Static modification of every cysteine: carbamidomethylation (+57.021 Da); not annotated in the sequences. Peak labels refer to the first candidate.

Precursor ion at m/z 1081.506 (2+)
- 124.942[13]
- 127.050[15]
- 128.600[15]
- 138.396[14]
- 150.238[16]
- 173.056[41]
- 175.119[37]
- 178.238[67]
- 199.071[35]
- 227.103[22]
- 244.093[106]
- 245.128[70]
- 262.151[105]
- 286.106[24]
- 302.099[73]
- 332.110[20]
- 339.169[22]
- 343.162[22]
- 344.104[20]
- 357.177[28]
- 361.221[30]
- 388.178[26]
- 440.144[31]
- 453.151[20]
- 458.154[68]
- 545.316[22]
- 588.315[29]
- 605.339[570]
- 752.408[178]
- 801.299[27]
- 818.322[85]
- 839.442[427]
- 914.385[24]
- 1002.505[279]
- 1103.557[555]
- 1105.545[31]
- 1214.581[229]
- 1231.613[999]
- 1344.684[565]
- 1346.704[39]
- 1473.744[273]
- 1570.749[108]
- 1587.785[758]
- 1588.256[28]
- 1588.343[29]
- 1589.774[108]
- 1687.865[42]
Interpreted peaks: 175.119 [y1 +R] | 262.151 [y2 +S] | 361.221 [y3 +V] | 605.339 [y5 +PF] | 752.408 [y6 +F] | 839.442 [y7 +S] | 1002.505 [y8 +Y] | 1103.557 [y9 +T] | 1231.613 [y10 +Q] | 1344.684 [y11 +I] | 1473.744 [y12 +E] | 1587.785 [y13 +N] | 173.056 [b2 +GD] | 302.099 [b3 +E] | 818.322 [b8] | 245.128 [y2-NH3] | 588.315 [y5-NH3] | 1214.581 [y10-NH3] | 1570.749 [y13-NH3] | 458.154 [b5-H2O] | 801.299 [b8-NH3] | 914.385 [b9-NH3] | 244.093 [NE internal] | 332.110 [DES internal] | 339.169 [NEI-H2O internal] | 343.162 [VNE internal] | 357.177 [NEI internal]
Top candidate: GDESSVNEIQTYSFPFVSR 99%
PTMs: none
Formula: C95H140N24O34
Monoisotopic mass: 2160.9964 Da
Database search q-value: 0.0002
From protein: Peptidoglycan-recognition protein (LOC113502933, A0A7E5WIG9)
Organism: Trichoplusia ni
Residues whose order the peaks leave open: G1-D2, S4-V6, P15-F16

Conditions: Organisms in this study: Spodoptera frugiperda and Trichoplusia ni. Sample conditions: strain: High Five; material: cells; extract: tryptic peptides, high pH reversed-phase prefractionated; method: MaxQuant Andromeda peak list, HCD FTMS. The proteins had been digested by trypsin. Fragment m/z values are singly charged equivalents where a charge could be assigned, and as recorded otherwise.